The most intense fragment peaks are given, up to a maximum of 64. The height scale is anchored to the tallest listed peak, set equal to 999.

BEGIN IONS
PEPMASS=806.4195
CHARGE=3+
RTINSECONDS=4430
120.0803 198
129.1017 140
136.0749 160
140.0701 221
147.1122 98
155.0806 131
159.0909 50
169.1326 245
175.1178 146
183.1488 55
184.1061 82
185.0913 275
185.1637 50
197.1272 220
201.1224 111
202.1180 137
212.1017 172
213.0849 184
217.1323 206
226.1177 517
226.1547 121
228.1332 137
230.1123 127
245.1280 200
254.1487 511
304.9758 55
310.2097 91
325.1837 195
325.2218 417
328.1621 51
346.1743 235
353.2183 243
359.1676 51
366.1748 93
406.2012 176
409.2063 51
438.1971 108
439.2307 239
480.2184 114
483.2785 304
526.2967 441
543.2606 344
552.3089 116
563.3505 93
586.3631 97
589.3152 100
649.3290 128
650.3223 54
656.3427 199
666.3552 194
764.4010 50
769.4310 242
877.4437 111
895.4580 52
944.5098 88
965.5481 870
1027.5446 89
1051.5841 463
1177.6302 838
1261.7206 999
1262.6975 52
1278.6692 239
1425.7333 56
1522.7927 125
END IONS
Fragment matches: 120.0803 -> imm(F) | 175.1178 -> y1 | 202.1180 -> a2 | 212.1017 -> b2-H2O | 213.0849 -> b2-NH3 | 230.1123 -> b2 | 310.2097 -> int. PVL | 325.1837 -> int. PQV | 328.1621 -> int. PFT-H2O | 346.1743 -> int. PFT | 359.1676 -> int. NPF | 406.2012 -> y4 | 409.2063 -> int. PDPV | 438.1971 -> b4-NH3 | 439.2307 -> int. PQVN | 483.2785 -> y9 2+ | 543.2606 -> y5 | 552.3089 -> int. PQVNI | 589.3152 -> y11 2+ | 650.3223 -> b6-H2O | 656.3427 -> y6 | 666.3552 -> int. PQVNIN | 769.4310 -> y7 | 877.4437 -> b8-H2O | 895.4580 -> b8 | 965.5481 -> y9 | 1177.6302 -> y11 | 1278.6692 -> y12 | 1425.7333 -> y13 | 1522.7927 -> y14
ID: QTPQVNINPFTPDPVLLHSSGR
Conf.: very high, 99%
Mods: none
Monoisotopic mass: 2416.2499 Da
Mass error: -5.5 ppm
Intensity explained: 46%
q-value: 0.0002
Protein match: Wee1-like protein kinase (Wee1, P47810)
Precursor neutral mass: 2416.237 Da
Residues whose order the peaks leave open: Q1-T2, P3-N8, P12-D13, P14-V15, S19-G21

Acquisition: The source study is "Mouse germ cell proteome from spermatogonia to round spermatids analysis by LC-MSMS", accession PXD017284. Taxonomy: Mus musculus. Conditions of this sample: material: male germ cells; fraction: fraction 4. Digestion of the proteins employed trypsin. MS2 spectra: HCD, acquired on Q Exactive HF.